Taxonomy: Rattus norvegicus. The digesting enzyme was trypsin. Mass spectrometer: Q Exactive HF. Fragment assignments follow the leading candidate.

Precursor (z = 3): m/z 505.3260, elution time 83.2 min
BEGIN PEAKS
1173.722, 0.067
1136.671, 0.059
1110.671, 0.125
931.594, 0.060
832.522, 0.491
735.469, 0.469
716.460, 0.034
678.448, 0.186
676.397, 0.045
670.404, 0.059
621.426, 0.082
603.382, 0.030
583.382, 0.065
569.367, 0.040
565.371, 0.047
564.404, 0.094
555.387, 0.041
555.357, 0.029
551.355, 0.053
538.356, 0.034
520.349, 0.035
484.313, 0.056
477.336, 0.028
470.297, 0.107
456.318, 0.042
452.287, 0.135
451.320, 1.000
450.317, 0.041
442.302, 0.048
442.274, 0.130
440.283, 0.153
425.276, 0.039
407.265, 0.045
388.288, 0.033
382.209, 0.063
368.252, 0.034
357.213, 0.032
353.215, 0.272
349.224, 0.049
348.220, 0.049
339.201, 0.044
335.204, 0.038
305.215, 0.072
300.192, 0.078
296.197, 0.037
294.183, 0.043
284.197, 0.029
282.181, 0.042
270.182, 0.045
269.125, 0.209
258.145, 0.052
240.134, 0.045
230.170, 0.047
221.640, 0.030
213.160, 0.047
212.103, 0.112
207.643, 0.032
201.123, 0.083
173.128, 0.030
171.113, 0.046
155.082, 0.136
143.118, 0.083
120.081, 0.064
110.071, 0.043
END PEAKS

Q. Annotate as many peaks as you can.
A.
y1: 451.320
y2: 564.404
y3: 621.426
y4: 678.448
y5: 735.469
y6: 832.522
y7: 931.594
b2: 171.113
b3: 284.197
b5: 484.313
b6: 583.382
b4-H2O: 353.215
b6-H2O: 565.371
a2: 143.118
a5: 456.318
a6: 555.387
int PG: 155.082
int LS-CO: 173.128
int LS: 201.123
int PGG: 212.103
int LV: 213.160
int GLS-H2O: 240.134
int GLS: 258.145
int PGGG: 269.125
int SLV-H2O: 282.181
int VVP: 296.197
int SLV: 300.192
int PGGGI: 382.209
tag ion: 305.215

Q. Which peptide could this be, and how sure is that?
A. LGLSLVVPGGGIK(+304.21)
Estimated confidence: secure

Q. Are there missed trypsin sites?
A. Count: 0.

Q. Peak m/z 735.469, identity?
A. m/z 735.469, ion y5, the last 5 residues (GGGIK), charge 1+.

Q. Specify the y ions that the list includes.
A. y1, y2, y3, y4, y5, y6 and y7.

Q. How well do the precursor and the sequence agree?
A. The error is -0.2 ppm relative to the theoretical m/z of 505.3261.